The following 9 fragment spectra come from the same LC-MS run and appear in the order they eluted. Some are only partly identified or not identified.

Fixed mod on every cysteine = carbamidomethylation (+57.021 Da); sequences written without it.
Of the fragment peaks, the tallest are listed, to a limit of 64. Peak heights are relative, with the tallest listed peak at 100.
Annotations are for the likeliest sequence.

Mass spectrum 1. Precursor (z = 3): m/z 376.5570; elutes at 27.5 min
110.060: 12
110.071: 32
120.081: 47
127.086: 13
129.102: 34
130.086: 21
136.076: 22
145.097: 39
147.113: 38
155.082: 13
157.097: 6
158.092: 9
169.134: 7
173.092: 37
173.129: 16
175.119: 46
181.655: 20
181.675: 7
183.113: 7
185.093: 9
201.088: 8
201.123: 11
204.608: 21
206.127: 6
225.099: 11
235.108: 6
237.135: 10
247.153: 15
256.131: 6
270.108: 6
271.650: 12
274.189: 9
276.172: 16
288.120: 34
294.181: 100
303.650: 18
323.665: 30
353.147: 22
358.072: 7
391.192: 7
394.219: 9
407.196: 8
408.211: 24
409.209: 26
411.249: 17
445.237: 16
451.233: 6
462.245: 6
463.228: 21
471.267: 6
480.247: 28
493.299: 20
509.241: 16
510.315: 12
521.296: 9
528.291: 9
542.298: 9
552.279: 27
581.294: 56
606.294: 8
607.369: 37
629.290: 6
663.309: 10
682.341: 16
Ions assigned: {"175.12": "y1", "607.37": "y5", "110.07": "immonium H", "408.21": "b3", "204.61": "b3(2+)", "493.30": "a4", "411.25": "y3", "510.32": "y4", "274.19": "y2", "158.09": "y1-NH3", "521.30": "b4", "394.22": "y3-NH3", "206.13": "y3(2+)"}
Candidates:
#1 RHNIPVHVR - almost certain, 99%
Intensity explained: 21%; Taxon: Mycobacterium tuberculosis
Probable second peptide in the scan: ATTADFK, 2+, precursor 377.19. Ions: y1 147.11, b2 173.09, y2 294.18, y3 409.21, y4 480.25, y5 581.29, y6 682.34

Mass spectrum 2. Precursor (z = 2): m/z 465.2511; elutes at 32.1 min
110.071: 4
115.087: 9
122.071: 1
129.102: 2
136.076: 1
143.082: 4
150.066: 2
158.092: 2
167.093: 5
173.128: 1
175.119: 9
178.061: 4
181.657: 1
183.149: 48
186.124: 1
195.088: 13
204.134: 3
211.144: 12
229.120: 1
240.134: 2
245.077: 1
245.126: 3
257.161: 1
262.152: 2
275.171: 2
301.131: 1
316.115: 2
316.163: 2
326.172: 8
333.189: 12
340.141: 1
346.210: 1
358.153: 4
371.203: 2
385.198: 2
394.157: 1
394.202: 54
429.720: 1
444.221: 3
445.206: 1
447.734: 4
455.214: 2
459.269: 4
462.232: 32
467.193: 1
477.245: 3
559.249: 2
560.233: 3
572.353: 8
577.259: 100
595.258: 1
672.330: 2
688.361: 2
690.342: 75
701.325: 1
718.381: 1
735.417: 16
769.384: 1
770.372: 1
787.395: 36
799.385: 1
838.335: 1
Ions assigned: {"735.42": "y6", "195.09": "b2", "175.12": "y1", "572.35": "y5", "167.09": "a2", "110.07": "immonium H", "358.15": "b3", "459.27": "y4", "158.09": "y1-NH3", "371.20": "y3-NH3", "136.08": "immonium Y", "340.14": "b3-H2O", "257.16": "y2-NH3"}
Candidates:
#1 GHYIANVR - highly likely, 90%
Intensity explained: 13%; Taxon: Mycobacterium tuberculosis

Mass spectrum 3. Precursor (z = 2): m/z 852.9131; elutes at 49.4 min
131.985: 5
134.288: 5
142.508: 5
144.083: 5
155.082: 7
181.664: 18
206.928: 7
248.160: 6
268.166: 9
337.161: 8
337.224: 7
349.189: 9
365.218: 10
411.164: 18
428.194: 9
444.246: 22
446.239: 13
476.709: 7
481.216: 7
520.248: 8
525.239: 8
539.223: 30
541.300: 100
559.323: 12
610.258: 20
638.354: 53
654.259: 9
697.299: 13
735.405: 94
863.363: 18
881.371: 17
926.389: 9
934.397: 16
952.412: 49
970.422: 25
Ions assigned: {"541.30": "y6", "735.41": "y8", "638.35": "y7", "952.41": "b10-H2O", "539.22": "b5", "970.42": "b10", "444.25": "y5", "610.26": "b6", "411.16": "b4", "881.37": "b9-H2O", "697.30": "b7", "446.24": "int(PPPPG)", "559.32": "int(PPPPGL)", "365.22": "int(PPGL)", "349.19": "int(PPPG)", "268.17": "int(PGL)", "337.16": "int(AHQ)", "525.24": "b11-H2O(2+)", "155.08": "int(PG)", "476.71": "b10-H2O(2+)"}
Candidates:
#1 SDAHQASTTAPPPPGLTG - highly likely, 90%
Intensity explained: 80%; Taxon: Mycobacterium tuberculosis

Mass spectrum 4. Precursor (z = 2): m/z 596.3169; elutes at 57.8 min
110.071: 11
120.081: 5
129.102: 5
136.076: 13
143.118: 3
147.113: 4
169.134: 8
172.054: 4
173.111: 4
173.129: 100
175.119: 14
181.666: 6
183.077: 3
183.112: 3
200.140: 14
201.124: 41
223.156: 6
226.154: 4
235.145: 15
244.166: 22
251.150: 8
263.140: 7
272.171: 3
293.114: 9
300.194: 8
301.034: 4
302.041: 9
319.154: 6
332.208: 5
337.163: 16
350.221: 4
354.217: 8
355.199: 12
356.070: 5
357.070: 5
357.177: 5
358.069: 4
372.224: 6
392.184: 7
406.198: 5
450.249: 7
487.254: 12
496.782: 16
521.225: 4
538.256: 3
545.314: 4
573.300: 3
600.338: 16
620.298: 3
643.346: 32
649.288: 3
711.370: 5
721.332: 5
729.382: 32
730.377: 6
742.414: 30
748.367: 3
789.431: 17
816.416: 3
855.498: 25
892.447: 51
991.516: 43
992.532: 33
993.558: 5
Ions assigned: {"173.13": "a2", "892.45": "y7", "991.52": "y8", "201.12": "b2", "729.38": "y6", "244.17": "y2", "600.34": "y5", "235.15": "int(VY-CO)", "136.08": "immonium Y", "487.25": "y4", "355.20": "y3-NH3", "293.11": "int(YE)", "300.19": "b3", "354.22": "y3-H2O", "392.18": "int(VYE)", "263.14": "int(VY)", "372.22": "y3", "711.37": "y6-H2O", "357.18": "int(LDQ)", "129.10": "y1-H2O", "406.20": "int(YEL)", "147.11": "y1", "521.23": "int(YELD)", "183.11": "b2-H2O"}
Candidates:
#1 TVVYELDQPK - more likely than not, 65%
#2 TVVYEIDQPK - less likely, 30%
I/L variants: identical fragment masses.
Probable second peptide in the scan: AQHLVPELER, 2+, precursor 596.33. Ions: y1 175.12, b3 337.16, b4 450.25, y5 643.35, y6 742.41, y7 855.50

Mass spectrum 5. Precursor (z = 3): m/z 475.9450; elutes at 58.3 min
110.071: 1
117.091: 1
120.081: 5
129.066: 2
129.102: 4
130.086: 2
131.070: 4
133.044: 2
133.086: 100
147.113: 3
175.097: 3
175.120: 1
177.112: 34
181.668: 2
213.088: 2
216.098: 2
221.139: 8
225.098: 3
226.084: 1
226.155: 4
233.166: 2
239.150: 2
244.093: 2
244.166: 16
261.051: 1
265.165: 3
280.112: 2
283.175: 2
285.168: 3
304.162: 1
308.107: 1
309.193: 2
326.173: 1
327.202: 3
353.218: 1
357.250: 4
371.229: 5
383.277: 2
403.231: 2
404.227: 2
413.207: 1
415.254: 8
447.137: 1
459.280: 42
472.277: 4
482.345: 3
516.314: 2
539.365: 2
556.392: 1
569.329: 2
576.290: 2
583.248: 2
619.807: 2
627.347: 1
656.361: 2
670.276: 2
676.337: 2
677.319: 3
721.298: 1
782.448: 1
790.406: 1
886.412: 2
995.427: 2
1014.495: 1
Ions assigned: {"482.35": "b4", "383.28": "b3", "516.31": "y4", "403.23": "y3", "233.17": "b4-NH3(2+)", "539.37": "b5", "627.35": "y5-NH3", "782.45": "b7", "304.16": "y2", "175.12": "y1"}
Candidates:
#1 RIIVGQDQLVER - highly likely, 90%
Intensity explained: 5%; Taxon: Mycobacterium tuberculosis
Probable second peptide in the scan: NECFLSHKDDSPDLPK, 4+, precursor 476.22. Ions: y1 147.11, b2 244.09, y2 244.17, y3 357.25, y4 472.28, y5 569.33, y6 656.36, y8 886.41

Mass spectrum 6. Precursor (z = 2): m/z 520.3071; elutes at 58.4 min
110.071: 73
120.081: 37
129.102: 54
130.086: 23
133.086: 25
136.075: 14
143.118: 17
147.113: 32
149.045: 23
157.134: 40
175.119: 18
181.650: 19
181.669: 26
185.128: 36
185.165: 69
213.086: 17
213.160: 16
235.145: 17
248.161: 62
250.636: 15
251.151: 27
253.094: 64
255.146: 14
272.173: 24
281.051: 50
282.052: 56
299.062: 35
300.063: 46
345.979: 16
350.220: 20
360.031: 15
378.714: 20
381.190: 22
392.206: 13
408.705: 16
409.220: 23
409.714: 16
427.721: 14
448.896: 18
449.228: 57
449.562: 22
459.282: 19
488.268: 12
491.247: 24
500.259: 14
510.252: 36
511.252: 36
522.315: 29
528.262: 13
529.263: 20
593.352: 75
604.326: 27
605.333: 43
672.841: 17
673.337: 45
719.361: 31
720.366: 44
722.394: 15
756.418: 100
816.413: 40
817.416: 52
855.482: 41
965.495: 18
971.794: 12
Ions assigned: {"756.42": "y6", "593.35": "y5", "110.07": "immonium H", "855.48": "y7", "157.13": "a2", "185.13": "b2", "522.32": "y4", "272.17": "y2", "378.71": "y6(2+)", "175.12": "y1", "255.15": "y2-NH3", "136.08": "immonium Y", "392.21": "y3-NH3"}
Candidates:
#1 LAVYALHPR - almost certain, 99%
Intensity explained: 25%; Taxon: Mycobacterium tuberculosis
Probable second peptide in the scan: VLHDKFPDLNETK, 3+, precursor 519.28. Ions: y1 147.11, b2 213.16, y2 248.16, b3 350.22, y4 491.25, y6 719.36, y7 816.41

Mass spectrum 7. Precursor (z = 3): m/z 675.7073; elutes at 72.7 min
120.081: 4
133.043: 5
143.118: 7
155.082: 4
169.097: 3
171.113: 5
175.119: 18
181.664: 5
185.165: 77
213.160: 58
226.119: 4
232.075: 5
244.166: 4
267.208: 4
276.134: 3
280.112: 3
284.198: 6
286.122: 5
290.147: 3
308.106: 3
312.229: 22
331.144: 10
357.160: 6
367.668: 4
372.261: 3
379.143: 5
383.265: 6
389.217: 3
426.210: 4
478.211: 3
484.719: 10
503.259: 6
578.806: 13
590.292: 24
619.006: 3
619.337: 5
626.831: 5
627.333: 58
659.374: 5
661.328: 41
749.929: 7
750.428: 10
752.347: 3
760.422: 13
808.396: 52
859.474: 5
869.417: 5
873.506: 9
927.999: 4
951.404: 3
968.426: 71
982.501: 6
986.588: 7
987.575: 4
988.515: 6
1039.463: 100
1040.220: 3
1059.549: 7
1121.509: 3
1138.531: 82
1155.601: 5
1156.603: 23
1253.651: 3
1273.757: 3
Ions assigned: {"760.42": "y7", "750.43": "y14(2+) 13C", "873.51": "y8", "986.59": "y9", "143.12": "a2", "749.93": "y14(2+)", "659.37": "y6", "171.11": "b2", "619.34": "y18(3+) 13C", "244.17": "y2", "928.00": "y18(2+)", "619.01": "y18(3+)", "372.26": "y3"}
Candidates:
#1 VAPGMAPQSTVLLTTADKPK - highly likely, 90%
Intensity explained: 9%; Taxon: Mycobacterium tuberculosis
Probable second peptide in the scan: VIVACFASNVDR, 2+, precursor 675.85. Ions: y1 175.12, b2 213.16, y2 290.15, b3 312.23, b4 383.27, y3 389.22, y4 503.26, y5 590.29, y6 661.33, y7 808.40, y8 968.43, y9 1039.46, y10 1138.53

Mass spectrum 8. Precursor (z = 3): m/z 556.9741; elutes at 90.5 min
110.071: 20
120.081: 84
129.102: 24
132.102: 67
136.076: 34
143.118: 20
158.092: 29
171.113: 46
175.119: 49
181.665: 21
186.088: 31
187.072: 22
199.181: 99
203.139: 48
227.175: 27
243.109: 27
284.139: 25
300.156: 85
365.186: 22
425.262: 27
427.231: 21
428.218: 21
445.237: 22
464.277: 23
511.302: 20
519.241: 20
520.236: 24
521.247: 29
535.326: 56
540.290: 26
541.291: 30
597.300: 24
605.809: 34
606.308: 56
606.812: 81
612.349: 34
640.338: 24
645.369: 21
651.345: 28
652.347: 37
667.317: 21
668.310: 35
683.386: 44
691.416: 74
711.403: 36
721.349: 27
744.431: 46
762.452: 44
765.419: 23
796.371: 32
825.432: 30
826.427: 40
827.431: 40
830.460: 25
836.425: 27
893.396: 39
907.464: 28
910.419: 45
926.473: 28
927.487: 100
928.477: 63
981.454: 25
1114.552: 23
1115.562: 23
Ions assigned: {"120.08": "immonium F", "691.42": "y7", "535.33": "y5", "762.45": "y8", "907.46": "b9", "836.43": "b8", "129.10": "y1-H2O", "110.07": "immonium H"}
Candidates:
#1 TNIGHLEAAAGVAGFIK - highly likely, 90%
Intensity explained: 15%; Taxon: Mycobacterium tuberculosis
Probable second peptide in the scan: VPVYTIAPFATGGLHK, 3+, precursor 557.65. Ions: y5 511.30, y6 612.35, y7 683.39, b7 744.43

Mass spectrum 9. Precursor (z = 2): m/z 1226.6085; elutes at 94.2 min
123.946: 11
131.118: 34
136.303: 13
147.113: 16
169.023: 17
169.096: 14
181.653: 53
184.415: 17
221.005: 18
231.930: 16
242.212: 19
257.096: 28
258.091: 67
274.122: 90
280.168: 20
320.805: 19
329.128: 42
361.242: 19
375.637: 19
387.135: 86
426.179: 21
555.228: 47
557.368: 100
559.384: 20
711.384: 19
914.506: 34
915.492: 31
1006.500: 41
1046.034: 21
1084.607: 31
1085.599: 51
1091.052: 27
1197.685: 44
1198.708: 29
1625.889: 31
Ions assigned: {"557.37": "y5", "274.12": "b2", "387.14": "int(PCE)", "555.23": "int(PAPCE)", "1197.69": "y11", "329.13": "int(CPA)", "914.51": "y8", "1084.61": "y10", "426.18": "int(CPAP)", "361.24": "y3", "147.11": "y1"}
Candidates:
#1 LCPAPCEPACVLGINQDPVTIK - highly likely, 90%
Intensity explained: 45%; Taxon: Mycobacterium tuberculosis

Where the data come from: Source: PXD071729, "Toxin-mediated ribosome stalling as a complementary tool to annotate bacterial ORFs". Sample from Mycobacterium tuberculosis H37Rv. Enzyme: trypsin. The spectra were recorded on Orbitrap Eclipse.